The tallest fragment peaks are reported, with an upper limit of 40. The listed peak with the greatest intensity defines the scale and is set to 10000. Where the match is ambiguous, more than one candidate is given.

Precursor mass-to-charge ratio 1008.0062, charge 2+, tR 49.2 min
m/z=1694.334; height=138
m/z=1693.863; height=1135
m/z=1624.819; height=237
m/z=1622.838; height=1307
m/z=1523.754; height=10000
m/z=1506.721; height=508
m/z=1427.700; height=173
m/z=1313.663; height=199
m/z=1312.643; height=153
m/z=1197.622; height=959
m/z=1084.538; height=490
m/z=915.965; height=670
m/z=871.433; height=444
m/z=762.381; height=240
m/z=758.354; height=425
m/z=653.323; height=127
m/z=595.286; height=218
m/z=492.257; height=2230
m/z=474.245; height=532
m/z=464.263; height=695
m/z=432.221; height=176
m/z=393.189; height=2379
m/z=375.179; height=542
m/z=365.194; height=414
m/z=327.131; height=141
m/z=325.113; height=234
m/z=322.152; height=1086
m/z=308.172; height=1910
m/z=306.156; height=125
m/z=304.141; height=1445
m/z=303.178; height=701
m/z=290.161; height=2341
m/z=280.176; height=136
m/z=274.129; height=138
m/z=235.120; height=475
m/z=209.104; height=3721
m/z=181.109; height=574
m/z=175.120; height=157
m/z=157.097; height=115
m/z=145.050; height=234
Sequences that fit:
* SPHAVPNDLNVIYYEQR (99%)
PTMs: none
Calculated mass: 2013.9908 Da
Explained intensity: 90%
Backbone bonds with an ion: 13 of 16
From protein: Oxidoreductase, FMN-binding (BruAb2_0331, Q579C2)
Stretches of unproven order: S1-P2, P6-N7, N10-V11
Annotation: 157.097 [a2]; 175.120 [y1]; 181.109 [internal-HA-CO]; 209.104 [internal-HA]; 235.120 [internal-PH]; 303.178 [y2]; 304.141 [b3-H2O]; 306.156 [internal-PHA]; 308.172 [internal-HAV]; 322.152 [b3]; 327.131 [internal-PND]; 365.194 [a4]; 375.179 [b4-H2O]; 393.189 [b4]; 432.221 [y3]; 464.263 [a5]; 474.245 [b5-H2O]; 492.257 [b5]; 595.286 [y4]; 653.323 [internal-PNDLNV]; 758.354 [y5]; 762.381 [y12^2]; 871.433 [y6]; 915.965 [y15^2]; 1084.538 [y8]; 1197.622 [y9]; 1312.643 [y10]; 1506.721 [y12-NH3]; 1523.754 [y12]; 1622.838 [y13]; 1693.863 [y14]

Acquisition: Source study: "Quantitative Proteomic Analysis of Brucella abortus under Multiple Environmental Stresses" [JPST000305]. Organism of origin: Brucella abortus. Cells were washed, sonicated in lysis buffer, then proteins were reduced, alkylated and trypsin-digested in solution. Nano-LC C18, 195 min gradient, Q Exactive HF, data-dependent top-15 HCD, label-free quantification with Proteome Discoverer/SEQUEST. Experimental condition: strain: 104-M; material: cells. Proteolysis: trypsin.